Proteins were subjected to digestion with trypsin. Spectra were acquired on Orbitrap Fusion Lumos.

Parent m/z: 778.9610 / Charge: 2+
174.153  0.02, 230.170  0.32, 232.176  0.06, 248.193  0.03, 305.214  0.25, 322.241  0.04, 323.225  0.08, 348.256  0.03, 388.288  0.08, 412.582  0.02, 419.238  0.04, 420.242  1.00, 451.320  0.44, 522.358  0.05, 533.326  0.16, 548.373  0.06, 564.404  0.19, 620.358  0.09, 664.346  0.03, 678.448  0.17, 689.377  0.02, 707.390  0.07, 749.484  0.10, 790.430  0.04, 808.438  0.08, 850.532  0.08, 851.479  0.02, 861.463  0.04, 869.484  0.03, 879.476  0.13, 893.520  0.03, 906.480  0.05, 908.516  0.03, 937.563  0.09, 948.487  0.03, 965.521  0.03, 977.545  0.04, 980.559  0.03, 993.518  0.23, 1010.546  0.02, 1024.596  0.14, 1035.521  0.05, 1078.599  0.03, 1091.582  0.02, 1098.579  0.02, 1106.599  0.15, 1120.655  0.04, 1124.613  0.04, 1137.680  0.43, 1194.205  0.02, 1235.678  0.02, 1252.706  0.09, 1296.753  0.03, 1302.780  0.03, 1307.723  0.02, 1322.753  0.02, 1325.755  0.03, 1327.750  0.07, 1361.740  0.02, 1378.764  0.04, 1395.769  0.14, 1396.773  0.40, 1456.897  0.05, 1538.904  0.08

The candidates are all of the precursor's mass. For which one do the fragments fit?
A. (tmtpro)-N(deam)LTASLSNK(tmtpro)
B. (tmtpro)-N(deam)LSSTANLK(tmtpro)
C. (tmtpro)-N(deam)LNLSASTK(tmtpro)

Final answer: B, (tmtpro)-N(deam)LSSTANLK(tmtpro). b and y ions matched to peaks: 6 for A, 16 for B and 6 for C.

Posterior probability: 99%
Labelled peaks: {"b1": 420.242, "y1": 451.320, "y8": 1137.680, "tag ion": 305.214, "b7": 993.518, "y2": 564.404, "y3": 678.448, "b2": 533.326, "b8": 1106.599, "y7": 1024.596, "b6": 879.476, "y4": 749.484, "y6": 937.563, "b3": 620.358, "y5": 850.532, "b5": 808.438, "b4": 707.390, "y8-17": 1120.655, "b5-18": 790.430, "b6-18": 861.463, "a7": 965.521, "a6": 851.479, "b4-18": 689.377}